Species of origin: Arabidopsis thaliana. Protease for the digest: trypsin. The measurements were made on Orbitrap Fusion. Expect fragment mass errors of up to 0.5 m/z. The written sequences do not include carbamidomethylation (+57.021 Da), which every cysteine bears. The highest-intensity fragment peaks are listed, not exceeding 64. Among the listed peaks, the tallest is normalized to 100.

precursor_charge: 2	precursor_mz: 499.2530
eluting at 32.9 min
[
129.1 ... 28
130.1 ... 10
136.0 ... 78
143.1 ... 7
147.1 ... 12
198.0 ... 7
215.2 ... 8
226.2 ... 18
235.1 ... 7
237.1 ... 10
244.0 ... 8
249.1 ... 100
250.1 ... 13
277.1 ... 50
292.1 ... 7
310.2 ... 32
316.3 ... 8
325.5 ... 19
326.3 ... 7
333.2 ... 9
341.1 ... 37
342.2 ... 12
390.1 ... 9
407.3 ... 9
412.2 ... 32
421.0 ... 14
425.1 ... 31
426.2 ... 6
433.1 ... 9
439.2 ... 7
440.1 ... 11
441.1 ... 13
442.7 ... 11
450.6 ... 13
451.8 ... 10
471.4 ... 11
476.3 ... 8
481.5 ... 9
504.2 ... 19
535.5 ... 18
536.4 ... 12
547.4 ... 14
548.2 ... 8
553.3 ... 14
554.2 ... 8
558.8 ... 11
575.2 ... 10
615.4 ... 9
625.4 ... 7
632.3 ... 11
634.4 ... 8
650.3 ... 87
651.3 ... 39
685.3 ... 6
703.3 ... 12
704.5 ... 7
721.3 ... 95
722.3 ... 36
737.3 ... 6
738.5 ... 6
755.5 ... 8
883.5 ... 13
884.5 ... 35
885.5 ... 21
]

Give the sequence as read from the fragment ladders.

The neutral mass of the precursor (m/z 499.2530, 2+) is 996.491 Da.

The y series is read from the C-terminus and starts from water plus a proton (19.018):
y1 147.1: +128.1 = K/Q
y2 310.2: +163.1 = Y
y3 425.1: +114.9 = D
y4 553.3: +128.2 = K/Q
y5 650.3: +97.0 = P
y6 721.3: +71.0 = A
y7 884.5: +163.2 = Y
Step from the final y ion to the whole peptide (MH+): 113.0 = L/I

Assigned peptide LYAPQDYK, theoretical mass 996.492 Da. The masses do not tell L from I or K from Q, so that choice is not read from the ladders.

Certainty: 99%
What each peak is: 249.1 a2; 721.3 y6; 650.3 y5; 136.0 immonium Y; 277.1 b2; 651.3 y5 isotope; 722.3 y6 isotope; 884.5 y7; 310.2 y2; 425.1 y3; 129.1 y1-H2O; 885.5 y7 isotope; 553.3 y4; 147.1 y1; 703.3 y6-H2O; 442.7 y7++; 632.3 y5-H2O; 704.5 y6-H2O isotope; 292.1 y2-H2O; 426.2 y3 isotope